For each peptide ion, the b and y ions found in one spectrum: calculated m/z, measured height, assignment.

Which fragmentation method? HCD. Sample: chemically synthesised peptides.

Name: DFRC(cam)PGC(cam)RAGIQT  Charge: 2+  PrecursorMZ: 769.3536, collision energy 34
#1 120.066 <20> (y1)
#2 248.124 <60> (y2)
#3 263.103 <70> (b2)
#4 419.204 <150> (b3)
#5 447.173 <20> (b7(2+))
#6 480.240 <10> (y9(2+))
#7 525.224 <50> (b8(2+))
#8 560.255 <10> (y10(2+))
#9 560.742 <10> (b9(2+))
#10 579.234 <60> (b4)
#11 589.253 <20> (b10(2+))
#12 638.306 <70> (y11(2+))
#13 645.795 <20> (b11(2+))
#14 709.824 <60> (b12(2+))
#15 711.840 <1000> (y12(2+))
#16 733.309 <20> (b6)
#17 862.420 <30> (y8)
#18 893.339 <10> (b7)
#19 959.473 <180> (y9)
#20 1119.503 <80> (y10)

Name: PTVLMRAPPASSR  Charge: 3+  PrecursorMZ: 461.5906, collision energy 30
#1 175.119 <30> (y1)
#2 199.108 <80> (b2)
#3 298.176 <10> (b3)
#4 307.666 <20> (y6(2+))
#5 349.705 <30> (b6(2+))
#6 385.223 <10> (b7(2+))
#7 420.220 <20> (y4)
#8 421.236 <20> (y8(2+))
#9 486.756 <170> (y9(2+))
#10 517.273 <60> (y5)
#11 543.298 <390> (y10(2+))
#12 592.832 <690> (y11(2+))
#13 614.326 <70> (y6)
#14 643.356 <1000> (y12(2+))
#15 685.363 <40> (y7)
#16 769.439 <20> (b7)

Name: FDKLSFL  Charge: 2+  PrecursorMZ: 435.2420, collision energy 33
#1 132.102 <1000> (y1)
#2 263.103 <180> (b2)
#3 279.170 <260> (y2)
#4 391.198 <150> (b3)
#5 504.282 <200> (b4)
#6 591.314 <500> (b5)
#7 607.381 <260> (y5)
#8 722.408 <420> (y6)
#9 738.382 <170> (b6)

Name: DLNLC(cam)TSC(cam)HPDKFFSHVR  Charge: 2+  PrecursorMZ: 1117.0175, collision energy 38
#1 175.119 <450> (y1)
#2 229.118 <520> (b2)
#3 274.187 <90> (y2)
#4 343.161 <830> (b3)
#5 411.246 <100> (y3)
#6 456.245 <250> (b4)
#7 498.278 <210> (y4)
#8 645.347 <170> (y5)
#9 792.415 <200> (y6)
#10 889.398 <60> (y14(2+))
#11 920.510 <710> (y7)
#12 1035.537 <90> (y8)
#13 1132.590 <1000> (y9)
#14 1269.649 <80> (y10)

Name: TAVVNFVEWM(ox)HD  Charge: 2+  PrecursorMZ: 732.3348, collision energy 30
#1 134.045 <40> (y1)
#2 173.092 <950> (b2)
#3 271.104 <310> (y2)
#4 272.160 <1000> (b3)
#5 371.229 <180> (b4)
#6 418.139 <180> (y3)
#7 604.218 <290> (y4)
#8 733.261 <350> (y5)
#9 832.329 <430> (y6)
#10 979.398 <280> (y7)
#11 1093.441 <540> (y8)
#12 1192.509 <400> (y9)

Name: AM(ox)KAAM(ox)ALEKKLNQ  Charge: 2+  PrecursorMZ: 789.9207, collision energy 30
#1 147.076 <520> (y1)
#2 219.080 <800> (b2)
#3 261.119 <1000> (y2)
#4 347.175 <370> (b3)
#5 374.203 <220> (y3)
#6 418.212 <610> (b4)
#7 489.249 <340> (b5)
#8 502.298 <620> (y4)
#9 603.323 <250> (b11(2+))
#10 616.837 <140> (y11(2+))
#11 630.393 <560> (y5)
#12 636.284 <200> (b6)
#13 659.865 <460> (b12(2+))
#14 680.884 <940> (y12(2+))
#15 707.321 <110> (b7)
#16 716.886 <690> (b13(2+))
#17 759.436 <380> (y6)
#18 820.406 <130> (b8)
#19 872.520 <350> (y7)
#20 943.557 <480> (y8)
#21 949.448 <150> (b9)
#22 1090.593 <250> (y9)
#23 1161.630 <420> (y10)
#24 1205.638 <100> (b11)
#25 1232.667 <450> (y11)

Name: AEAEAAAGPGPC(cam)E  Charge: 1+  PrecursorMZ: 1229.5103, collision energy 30
#1 201.087 <30> (b2)
#2 272.124 <60> (b3)
#3 308.091 <50> (y2)
#4 401.167 <20> (b4)
#5 405.144 <420> (y3)
#6 462.165 <130> (y4)
#7 472.204 <30> (b5)
#8 543.241 <50> (b6)
#9 559.218 <1000> (y5)
#10 616.240 <730> (y6)
#11 671.299 <20> (b8)
#12 687.277 <180> (y7)
#13 758.314 <50> (y8)
#14 829.351 <20> (y9)

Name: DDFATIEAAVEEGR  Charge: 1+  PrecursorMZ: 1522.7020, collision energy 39
#1 175.119 <620> (y1)
#2 231.061 <230> (b2)
#3 232.140 <1000> (y2)
#4 361.183 <730> (y3)
#5 378.130 <950> (b3)
#6 449.167 <570> (b4)
#7 490.226 <170> (y4)
#8 550.214 <550> (b5)
#9 589.294 <130> (y5)
#10 660.331 <250> (y6)
#11 663.298 <90> (b6)
#12 731.368 <820> (y7)
#13 792.341 <90> (b7)
#14 860.411 <130> (y8)
#15 863.378 <70> (b8)
#16 934.415 <50> (b9)
#17 973.495 <120> (y9)
#18 1074.543 <80> (y10)
#19 1145.580 <90> (y11)
#20 1292.648 <660> (y12)
#21 1407.675 <290> (y13)

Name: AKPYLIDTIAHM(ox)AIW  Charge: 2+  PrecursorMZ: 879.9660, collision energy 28
#1 200.139 <580> (b2)
#2 205.097 <290> (y1)
#3 297.192 <30> (b3)
#4 318.181 <200> (y2)
#5 389.218 <40> (y3)
#6 460.255 <40> (b4)
#7 536.254 <40> (y4)
#8 573.340 <110> (b5)
#9 612.343 <120> (b11(2+))
#10 650.342 <40> (y11(2+))
#11 673.313 <210> (y5)
#12 685.860 <380> (b12(2+))
#13 721.379 <1000> (b13(2+))
#14 744.350 <170> (y6)
#15 777.921 <710> (b14(2+))
#16 780.400 <450> (y13(2+))
#17 801.451 <90> (b7)
#18 844.447 <50> (y14(2+))
#19 857.434 <50> (y7)
#20 902.498 <40> (b8)
#21 958.482 <110> (y8)
#22 1015.582 <60> (b9)
#23 1073.508 <270> (y9)
#24 1086.619 <70> (b10)
#25 1186.593 <260> (y10)
#26 1223.678 <80> (b11)
#27 1299.677 <160> (y11)
#28 1370.714 <20> (b12)
#29 1441.751 <30> (b13)
#30 1462.740 <70> (y12)
#31 1554.835 <20> (b14)
#32 1559.793 <320> (y13)

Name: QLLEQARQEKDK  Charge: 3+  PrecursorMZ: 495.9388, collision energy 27
#1 147.113 <90> (y1)
#2 242.150 <80> (b2)
#3 262.140 <60> (y2)
#4 355.234 <20> (b3)
#5 390.235 <30> (y3)
#6 402.222 <40> (y6(2+))
#7 437.741 <190> (y7(2+))
#8 484.270 <670> (b8(2+))
#9 501.770 <530> (y8(2+))
#10 566.291 <940> (y9(2+))
#11 622.833 <1000> (y10(2+))
#12 647.336 <10> (y5)
#13 670.352 <130> (b11(2+))
#14 679.375 <130> (y11(2+))

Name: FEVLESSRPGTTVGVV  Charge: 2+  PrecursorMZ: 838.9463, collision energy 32
#1 118.086 <30> (y1)
#2 217.155 <50> (y2)
#3 274.176 <20> (y3)
#4 277.118 <1000> (b2)
#5 376.187 <380> (b3)
#6 489.271 <40> (b4)
#7 618.313 <30> (b5)
#8 652.828 <10> (b12(2+))
#9 729.414 <70> (y8)
#10 730.873 <10> (b14(2+))
#11 885.515 <40> (y9)
#12 948.479 <200> (b8)
#13 1059.579 <190> (y11)
#14 1188.622 <210> (y12)
#15 1203.600 <20> (b11)
#16 1301.706 <170> (y13)
#17 1304.648 <30> (b12)
#18 1400.774 <70> (y14)
#19 1403.717 <30> (b13)
#20 1460.738 <90> (b14)

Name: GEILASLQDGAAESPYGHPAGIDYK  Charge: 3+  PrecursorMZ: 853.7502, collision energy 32
#1 147.113 <140> (y1)
#2 187.071 <360> (b2)
#3 300.155 <720> (b3)
#4 310.176 <500> (y2)
#5 413.239 <130> (b4)
#6 425.203 <160> (y3)
#7 484.277 <40> (b5)
#8 595.309 <150> (y5)
#9 609.301 <130> (y11(2+))
#10 652.817 <90> (y12(2+))
#11 666.346 <90> (y6)
#12 717.338 <40> (y13(2+))
#13 752.857 <100> (y14(2+))
#14 763.398 <1000> (y7)
#15 788.376 <30> (y15(2+))
#16 816.886 <160> (y16(2+))
#17 874.400 <210> (y17(2+))
#18 900.457 <90> (y8)
#19 938.429 <120> (y18(2+))
#20 957.479 <150> (y9)
#21 994.971 <80> (y19(2+))
#22 1038.487 <210> (y20(2+))
#23 1074.006 <170> (y21(2+))
#24 1120.542 <80> (y10)
#25 1130.548 <40> (y22(2+))
#26 1217.595 <510> (y11)
#27 1304.627 <380> (y12)
#28 1433.670 <190> (y13)
#29 1504.707 <220> (y14)
#30 1632.765 <90> (y16)
#31 1747.792 <100> (y17)